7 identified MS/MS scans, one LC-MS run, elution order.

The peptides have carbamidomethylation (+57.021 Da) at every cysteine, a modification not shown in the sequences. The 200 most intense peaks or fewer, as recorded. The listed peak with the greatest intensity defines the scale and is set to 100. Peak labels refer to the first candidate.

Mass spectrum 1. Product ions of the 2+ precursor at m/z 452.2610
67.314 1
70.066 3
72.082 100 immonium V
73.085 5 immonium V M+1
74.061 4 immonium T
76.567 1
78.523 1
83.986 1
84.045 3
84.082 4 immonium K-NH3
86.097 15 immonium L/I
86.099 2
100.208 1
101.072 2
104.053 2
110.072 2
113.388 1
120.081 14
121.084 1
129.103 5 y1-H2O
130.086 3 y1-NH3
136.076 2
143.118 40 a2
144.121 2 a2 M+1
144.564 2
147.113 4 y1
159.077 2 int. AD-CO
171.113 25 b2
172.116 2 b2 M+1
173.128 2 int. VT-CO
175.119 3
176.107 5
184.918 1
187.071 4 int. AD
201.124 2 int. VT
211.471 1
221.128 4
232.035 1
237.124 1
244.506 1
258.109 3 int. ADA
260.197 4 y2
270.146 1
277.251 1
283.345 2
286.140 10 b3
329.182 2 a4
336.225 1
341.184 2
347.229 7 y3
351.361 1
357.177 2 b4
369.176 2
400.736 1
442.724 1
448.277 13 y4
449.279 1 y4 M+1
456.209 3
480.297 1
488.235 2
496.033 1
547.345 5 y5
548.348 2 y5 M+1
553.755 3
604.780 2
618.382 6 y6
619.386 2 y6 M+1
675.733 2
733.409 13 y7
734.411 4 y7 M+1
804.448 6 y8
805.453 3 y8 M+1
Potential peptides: {"VADAVTSLK": "near certain"}
Chemical formula: C39H70N10O14; Residues whose order the peaks leave open: none

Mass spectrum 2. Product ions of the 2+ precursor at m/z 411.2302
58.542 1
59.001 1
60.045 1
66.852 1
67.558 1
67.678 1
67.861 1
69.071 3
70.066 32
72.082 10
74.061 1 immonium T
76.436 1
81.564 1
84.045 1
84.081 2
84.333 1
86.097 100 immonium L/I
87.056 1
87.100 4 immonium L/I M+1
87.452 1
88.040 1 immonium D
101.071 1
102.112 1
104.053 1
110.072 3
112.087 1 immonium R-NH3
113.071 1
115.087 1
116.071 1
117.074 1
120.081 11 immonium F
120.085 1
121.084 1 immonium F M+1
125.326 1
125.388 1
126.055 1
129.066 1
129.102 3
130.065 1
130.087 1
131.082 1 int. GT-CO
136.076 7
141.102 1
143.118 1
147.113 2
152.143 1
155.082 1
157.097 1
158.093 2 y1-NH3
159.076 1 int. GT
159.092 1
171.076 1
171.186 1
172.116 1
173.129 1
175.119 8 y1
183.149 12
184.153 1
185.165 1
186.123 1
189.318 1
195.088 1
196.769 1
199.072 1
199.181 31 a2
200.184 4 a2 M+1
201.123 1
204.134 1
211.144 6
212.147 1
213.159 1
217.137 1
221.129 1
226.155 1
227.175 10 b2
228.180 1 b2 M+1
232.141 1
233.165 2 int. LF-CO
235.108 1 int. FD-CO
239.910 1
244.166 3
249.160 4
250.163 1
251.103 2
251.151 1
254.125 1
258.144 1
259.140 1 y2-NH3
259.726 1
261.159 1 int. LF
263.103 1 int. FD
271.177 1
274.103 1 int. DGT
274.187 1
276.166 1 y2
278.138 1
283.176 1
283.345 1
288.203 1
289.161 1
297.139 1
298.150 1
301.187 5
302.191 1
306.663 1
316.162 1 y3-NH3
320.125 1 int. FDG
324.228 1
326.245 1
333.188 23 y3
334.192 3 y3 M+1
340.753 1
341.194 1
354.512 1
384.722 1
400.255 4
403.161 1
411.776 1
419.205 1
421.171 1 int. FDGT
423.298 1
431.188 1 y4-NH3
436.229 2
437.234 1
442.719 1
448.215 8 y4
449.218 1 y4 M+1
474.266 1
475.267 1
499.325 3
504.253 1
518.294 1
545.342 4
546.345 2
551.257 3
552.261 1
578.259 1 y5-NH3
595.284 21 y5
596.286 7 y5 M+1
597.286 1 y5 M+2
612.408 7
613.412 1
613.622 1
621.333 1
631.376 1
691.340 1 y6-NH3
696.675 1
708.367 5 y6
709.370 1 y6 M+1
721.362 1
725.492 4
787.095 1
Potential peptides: {"ILFDGTR": "near certain"}
Chemical formula: C37H60N10O11; Residues whose order the peaks leave open: none

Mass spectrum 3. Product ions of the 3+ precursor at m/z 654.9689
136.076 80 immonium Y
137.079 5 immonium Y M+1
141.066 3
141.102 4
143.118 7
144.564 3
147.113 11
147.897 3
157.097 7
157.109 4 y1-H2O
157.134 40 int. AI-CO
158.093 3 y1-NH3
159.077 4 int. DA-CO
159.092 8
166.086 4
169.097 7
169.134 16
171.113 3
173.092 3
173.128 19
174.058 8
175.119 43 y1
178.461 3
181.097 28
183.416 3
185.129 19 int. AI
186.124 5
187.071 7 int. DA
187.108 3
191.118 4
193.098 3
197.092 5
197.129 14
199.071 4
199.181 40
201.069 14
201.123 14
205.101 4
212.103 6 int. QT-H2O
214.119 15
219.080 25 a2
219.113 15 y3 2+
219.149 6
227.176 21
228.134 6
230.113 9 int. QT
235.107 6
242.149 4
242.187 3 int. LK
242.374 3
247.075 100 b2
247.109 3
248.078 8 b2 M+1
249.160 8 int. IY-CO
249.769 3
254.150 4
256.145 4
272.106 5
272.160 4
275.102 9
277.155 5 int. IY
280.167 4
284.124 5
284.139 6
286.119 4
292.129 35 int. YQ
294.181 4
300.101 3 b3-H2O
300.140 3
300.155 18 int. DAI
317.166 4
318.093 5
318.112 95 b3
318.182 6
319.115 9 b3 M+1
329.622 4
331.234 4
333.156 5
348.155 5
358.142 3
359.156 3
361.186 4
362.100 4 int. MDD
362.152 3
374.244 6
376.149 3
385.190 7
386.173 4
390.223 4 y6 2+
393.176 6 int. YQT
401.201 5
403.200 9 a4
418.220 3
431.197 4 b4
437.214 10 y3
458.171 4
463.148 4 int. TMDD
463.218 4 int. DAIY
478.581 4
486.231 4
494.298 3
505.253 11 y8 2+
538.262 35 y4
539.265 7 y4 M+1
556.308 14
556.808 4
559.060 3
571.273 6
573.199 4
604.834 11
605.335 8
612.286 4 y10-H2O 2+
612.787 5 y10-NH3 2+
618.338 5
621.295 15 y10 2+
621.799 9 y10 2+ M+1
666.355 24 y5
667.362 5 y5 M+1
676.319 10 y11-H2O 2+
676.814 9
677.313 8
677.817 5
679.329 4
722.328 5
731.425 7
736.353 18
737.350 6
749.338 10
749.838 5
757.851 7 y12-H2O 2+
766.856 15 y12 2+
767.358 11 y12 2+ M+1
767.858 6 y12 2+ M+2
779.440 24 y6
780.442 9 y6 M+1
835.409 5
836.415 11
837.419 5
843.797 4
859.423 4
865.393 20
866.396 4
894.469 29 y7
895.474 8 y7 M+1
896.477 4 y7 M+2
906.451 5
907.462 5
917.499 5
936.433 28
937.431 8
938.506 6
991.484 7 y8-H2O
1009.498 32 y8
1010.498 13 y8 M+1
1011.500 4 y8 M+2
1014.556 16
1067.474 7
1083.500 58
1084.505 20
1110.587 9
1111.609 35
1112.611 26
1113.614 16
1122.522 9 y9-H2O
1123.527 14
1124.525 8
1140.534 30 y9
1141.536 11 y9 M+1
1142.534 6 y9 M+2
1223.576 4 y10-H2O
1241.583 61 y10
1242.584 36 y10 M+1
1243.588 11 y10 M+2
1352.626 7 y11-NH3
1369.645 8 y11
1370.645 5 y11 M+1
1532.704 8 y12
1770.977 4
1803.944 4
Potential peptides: {"MDAIYQTMDDLKTFDR": "near certain"}
Chemical formula: C84H131N21O29S2; Residues whose order the peaks leave open: M1-D2, F14-D15

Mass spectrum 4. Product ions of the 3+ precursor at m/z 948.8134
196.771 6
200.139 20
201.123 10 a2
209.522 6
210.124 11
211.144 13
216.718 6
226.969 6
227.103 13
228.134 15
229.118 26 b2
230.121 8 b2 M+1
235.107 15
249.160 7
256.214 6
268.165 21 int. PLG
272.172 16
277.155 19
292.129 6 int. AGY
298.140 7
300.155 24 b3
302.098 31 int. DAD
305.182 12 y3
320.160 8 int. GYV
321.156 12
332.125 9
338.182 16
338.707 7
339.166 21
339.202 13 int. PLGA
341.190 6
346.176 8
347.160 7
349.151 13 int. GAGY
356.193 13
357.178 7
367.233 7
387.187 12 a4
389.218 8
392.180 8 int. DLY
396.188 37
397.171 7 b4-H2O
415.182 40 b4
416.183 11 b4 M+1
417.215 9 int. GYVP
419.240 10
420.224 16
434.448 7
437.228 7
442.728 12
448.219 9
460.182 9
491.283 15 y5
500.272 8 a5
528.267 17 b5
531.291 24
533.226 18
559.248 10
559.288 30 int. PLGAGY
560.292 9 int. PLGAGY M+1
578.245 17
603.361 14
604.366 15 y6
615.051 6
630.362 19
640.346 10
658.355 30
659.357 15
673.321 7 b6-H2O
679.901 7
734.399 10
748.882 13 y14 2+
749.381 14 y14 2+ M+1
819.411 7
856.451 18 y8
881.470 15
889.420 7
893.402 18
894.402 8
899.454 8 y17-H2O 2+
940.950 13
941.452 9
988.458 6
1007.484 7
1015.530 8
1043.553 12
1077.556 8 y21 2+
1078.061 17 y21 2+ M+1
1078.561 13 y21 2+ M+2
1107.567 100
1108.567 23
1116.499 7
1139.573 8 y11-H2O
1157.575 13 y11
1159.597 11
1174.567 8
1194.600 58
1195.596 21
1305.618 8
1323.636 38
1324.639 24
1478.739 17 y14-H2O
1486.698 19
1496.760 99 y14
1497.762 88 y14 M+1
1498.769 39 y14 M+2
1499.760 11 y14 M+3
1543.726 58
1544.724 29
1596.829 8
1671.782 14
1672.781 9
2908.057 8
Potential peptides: {"LDADLYPLGAGYVPEIDSVHDISVGTK": "very likely"}
Chemical formula: C128H198N30O43; Residues whose order the peaks leave open: L1-D2, P7-V13, P14-I16, D17-V19, H20-D21, S23-V24, G25-K27

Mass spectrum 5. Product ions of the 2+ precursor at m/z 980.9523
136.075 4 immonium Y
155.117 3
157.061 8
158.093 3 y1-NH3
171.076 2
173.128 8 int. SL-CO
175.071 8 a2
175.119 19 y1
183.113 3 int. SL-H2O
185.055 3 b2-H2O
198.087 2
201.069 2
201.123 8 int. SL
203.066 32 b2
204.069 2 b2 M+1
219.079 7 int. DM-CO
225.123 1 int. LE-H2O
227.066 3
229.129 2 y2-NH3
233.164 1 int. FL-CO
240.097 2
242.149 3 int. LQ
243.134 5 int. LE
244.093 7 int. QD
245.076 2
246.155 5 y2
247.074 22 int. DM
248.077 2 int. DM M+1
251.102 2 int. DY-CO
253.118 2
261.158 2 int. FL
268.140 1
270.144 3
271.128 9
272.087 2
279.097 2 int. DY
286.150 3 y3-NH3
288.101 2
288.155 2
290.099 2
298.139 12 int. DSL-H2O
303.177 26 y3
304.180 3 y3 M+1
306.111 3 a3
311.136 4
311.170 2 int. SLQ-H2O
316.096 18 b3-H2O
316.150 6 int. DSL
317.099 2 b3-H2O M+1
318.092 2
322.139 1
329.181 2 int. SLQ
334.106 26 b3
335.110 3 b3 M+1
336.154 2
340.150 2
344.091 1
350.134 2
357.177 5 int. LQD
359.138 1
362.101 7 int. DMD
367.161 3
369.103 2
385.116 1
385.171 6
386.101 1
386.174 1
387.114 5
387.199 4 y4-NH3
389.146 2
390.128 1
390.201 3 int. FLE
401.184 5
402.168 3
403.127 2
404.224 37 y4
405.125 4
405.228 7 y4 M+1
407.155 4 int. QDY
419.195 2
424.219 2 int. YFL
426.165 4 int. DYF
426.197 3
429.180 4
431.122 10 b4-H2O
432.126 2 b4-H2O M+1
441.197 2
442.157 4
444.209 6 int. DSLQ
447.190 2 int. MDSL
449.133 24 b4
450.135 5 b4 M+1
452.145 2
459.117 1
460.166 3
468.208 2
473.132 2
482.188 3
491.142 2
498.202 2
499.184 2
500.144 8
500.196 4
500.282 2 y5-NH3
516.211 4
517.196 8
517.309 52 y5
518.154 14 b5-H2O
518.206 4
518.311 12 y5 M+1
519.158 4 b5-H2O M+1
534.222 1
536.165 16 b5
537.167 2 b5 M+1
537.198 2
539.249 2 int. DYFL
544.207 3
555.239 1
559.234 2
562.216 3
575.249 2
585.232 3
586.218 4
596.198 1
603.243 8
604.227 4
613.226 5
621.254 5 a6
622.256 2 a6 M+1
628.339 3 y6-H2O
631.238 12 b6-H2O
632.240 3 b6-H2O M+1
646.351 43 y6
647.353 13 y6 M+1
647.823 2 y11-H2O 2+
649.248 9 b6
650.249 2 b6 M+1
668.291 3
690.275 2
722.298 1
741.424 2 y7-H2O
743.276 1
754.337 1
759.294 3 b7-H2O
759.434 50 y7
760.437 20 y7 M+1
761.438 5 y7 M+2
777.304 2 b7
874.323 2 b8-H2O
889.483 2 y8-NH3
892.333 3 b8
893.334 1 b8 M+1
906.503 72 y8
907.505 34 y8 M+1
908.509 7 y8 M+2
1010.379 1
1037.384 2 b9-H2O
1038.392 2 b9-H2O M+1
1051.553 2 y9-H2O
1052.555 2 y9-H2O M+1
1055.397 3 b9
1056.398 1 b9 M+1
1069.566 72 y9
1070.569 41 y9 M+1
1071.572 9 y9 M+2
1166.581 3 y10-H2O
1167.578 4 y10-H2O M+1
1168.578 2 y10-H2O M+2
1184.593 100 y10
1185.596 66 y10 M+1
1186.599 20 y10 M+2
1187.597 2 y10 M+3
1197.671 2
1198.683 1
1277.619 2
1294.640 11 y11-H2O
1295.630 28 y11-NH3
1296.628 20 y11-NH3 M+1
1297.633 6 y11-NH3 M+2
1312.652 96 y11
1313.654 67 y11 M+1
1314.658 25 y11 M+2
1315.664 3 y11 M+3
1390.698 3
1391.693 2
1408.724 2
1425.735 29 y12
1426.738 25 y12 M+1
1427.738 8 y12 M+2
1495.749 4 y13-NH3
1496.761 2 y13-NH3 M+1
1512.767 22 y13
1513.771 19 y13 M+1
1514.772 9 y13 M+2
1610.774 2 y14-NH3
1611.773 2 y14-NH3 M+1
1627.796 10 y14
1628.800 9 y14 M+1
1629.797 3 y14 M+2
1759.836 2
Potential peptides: {"SDMDSLQDYFLELTGAR": "near certain"}
Chemical formula: C84H129N21O31S; Residues whose order the peaks leave open: S1-D2

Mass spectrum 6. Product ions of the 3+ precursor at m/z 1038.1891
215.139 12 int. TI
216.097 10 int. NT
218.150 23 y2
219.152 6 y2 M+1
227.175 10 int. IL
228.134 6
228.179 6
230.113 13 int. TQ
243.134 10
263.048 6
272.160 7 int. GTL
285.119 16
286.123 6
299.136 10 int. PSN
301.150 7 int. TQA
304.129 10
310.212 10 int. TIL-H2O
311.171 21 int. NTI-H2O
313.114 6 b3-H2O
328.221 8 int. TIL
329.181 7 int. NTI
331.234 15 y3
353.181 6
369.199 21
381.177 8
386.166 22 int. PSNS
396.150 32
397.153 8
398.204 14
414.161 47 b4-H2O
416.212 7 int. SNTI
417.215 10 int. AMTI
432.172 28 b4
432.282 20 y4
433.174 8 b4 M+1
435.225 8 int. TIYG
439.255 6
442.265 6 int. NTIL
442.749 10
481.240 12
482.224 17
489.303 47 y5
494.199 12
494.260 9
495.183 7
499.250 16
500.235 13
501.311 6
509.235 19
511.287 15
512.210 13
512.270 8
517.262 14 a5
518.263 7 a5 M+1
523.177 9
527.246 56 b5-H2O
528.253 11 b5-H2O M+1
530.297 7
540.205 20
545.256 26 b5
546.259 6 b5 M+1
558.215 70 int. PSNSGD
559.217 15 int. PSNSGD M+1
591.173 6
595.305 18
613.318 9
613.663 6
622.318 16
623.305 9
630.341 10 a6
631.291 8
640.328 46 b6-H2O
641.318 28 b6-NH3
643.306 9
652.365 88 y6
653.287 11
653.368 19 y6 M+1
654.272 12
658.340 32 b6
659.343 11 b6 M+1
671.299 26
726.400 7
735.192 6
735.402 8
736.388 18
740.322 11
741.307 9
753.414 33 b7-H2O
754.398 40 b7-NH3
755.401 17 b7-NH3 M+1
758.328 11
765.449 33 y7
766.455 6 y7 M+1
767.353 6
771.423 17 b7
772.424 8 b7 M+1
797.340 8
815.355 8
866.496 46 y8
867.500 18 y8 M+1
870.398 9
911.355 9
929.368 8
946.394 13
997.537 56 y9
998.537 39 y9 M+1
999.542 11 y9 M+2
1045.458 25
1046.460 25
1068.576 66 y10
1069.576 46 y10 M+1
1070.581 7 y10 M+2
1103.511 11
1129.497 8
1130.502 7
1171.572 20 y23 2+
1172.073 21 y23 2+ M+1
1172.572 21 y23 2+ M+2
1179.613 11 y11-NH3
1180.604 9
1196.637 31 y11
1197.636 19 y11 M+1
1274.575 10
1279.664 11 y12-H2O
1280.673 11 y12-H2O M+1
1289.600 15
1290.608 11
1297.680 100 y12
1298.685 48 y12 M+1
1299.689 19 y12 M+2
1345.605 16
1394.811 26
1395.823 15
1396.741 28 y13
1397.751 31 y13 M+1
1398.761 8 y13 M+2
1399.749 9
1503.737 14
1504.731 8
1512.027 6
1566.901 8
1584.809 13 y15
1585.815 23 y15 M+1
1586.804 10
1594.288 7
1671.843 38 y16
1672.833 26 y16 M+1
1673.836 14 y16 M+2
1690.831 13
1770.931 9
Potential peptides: {"ESNTILLPSNSGDISGMVTQAMTIYGTLAK": "near certain"}
Chemical formula: C133H222N34O47S2; Residues whose order the peaks leave open: E1-T4, P8-I14, G16-M17, A29-K30

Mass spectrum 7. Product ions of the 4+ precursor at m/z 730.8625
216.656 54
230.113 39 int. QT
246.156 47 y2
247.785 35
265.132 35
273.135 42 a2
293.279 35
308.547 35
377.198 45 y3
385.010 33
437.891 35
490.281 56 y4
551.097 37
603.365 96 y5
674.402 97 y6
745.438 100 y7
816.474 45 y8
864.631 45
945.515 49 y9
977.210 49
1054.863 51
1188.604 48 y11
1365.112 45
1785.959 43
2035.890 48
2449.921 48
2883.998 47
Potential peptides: {"NWADAQTQIQSIAASFDQEAAAILMAR": "very likely"}
Chemical formula: C126H198N36O42S; Residues whose order the peaks leave open: N1-F16, D17-Q18, A26-R27

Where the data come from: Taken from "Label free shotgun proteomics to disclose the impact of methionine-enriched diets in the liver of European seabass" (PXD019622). The sample was prepared from Dicentrarchus labrax. Sample details: material: liver; time: 85 days of feeding. Cleaved with trypsin. Instrument: Q Exactive.